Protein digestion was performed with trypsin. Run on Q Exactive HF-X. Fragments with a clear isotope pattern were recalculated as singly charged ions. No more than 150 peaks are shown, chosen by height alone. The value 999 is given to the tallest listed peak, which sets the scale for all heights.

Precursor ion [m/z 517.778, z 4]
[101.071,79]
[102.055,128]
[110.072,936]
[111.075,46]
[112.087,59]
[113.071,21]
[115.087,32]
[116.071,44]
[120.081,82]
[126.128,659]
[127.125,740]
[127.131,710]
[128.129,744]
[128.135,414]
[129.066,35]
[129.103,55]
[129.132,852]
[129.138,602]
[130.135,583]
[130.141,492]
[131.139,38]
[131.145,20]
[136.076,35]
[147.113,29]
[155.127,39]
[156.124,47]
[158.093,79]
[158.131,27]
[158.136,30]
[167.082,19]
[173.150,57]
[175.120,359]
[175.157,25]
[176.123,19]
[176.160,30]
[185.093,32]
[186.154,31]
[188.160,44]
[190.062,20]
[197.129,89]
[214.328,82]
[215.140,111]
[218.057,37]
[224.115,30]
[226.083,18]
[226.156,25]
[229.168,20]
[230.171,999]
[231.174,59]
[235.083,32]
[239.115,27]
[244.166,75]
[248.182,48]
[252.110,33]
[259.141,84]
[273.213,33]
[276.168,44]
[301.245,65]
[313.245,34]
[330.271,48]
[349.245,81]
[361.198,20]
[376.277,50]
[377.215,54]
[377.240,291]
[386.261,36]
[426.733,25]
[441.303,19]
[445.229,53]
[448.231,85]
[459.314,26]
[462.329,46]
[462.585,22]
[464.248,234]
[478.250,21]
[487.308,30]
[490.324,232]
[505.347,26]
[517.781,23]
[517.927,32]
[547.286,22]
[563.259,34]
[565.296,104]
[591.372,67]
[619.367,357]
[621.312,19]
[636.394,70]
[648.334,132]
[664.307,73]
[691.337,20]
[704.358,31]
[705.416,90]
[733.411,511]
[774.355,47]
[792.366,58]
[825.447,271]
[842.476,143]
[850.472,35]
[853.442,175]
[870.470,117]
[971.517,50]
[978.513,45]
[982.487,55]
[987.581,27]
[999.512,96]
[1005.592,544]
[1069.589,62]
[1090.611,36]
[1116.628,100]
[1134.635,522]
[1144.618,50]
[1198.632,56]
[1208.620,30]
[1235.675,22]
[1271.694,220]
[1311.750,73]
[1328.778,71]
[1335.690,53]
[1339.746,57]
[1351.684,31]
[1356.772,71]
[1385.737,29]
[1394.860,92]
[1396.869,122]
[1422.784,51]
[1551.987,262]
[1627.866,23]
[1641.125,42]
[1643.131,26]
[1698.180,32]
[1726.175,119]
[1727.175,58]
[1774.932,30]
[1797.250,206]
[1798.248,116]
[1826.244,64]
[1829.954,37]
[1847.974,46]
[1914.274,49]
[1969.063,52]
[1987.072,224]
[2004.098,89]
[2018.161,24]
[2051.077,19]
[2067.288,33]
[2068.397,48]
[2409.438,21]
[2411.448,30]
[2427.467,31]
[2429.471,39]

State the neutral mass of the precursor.
2067.083 Da, i.e. (m/z − 1.00728) × 4.

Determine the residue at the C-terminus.
Arginine (R).

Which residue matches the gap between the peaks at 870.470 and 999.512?
A gap of 129.042 fits glutamate (E), residue mass 129.043.

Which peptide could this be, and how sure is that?
(+229.16)-FLENHEK(+229.16)M(+15.99)TSTTR 0.99

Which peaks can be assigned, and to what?
y1 = 175.120, y2 = 276.168, y3 = 377.215, y4 = 464.248, y5 = 565.296, y7 = 1069.589, y8 = 1198.632, y9 = 1335.690, b1 = 377.240, b2 = 490.324, b3 = 619.367, b4 = 733.411, b5 = 870.470, b6 = 999.512, b7 = 1356.772, y1-NH3 = 158.093, y2-NH3 = 259.141, y4-NH3 2+ = 224.115, y5-H2O = 547.286, y6-CH4SO = 648.334, y7-CH4SO = 1005.592, y8-CH4SO = 1134.635, y9-CH4SO = 1271.694, y10-CH4SO = 1385.737, y12-CH4SO = 1627.866, b5-NH3 = 853.442, b5-H2O 2+ = 426.733, b6-NH3 = 982.487, b7-NH3 = 1339.746, b11-H2O = 1774.932, a1 = 349.245, a2 = 462.329, a3 = 591.372, a4 = 705.416, a5 = 842.476, a6 = 971.517, a7 = 1328.778, precursor 4+ = 517.781, Imm-E = 102.055, Imm-H = 110.072, Imm-R-NH3 = 112.087, Imm-F = 120.081, intact tag = 230.171, reporter = 126.128, reporter = 127.125, reporter = 127.131, reporter = 128.129, reporter = 128.135, reporter = 129.132, reporter = 129.138, reporter = 130.135, reporter = 130.141, reporter = 131.139, reporter = 131.145, Imm-H isotope = 111.075, y1 isotope = 176.123, intact tag isotope = 231.174

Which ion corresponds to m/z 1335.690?
The peak at m/z 1335.690 is the ion y9, which here means the last 9 residues (HEKMTSTTR), charge 1+.

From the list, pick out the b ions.
b1, b2, b3, b4, b5, b6 and b7.

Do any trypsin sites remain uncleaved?
No cut occurred after K7, so the count is 1.

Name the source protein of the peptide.
Pre-mRNA-processing factor 40 homolog A (PRPF40A, O75400), residues 470 to 482.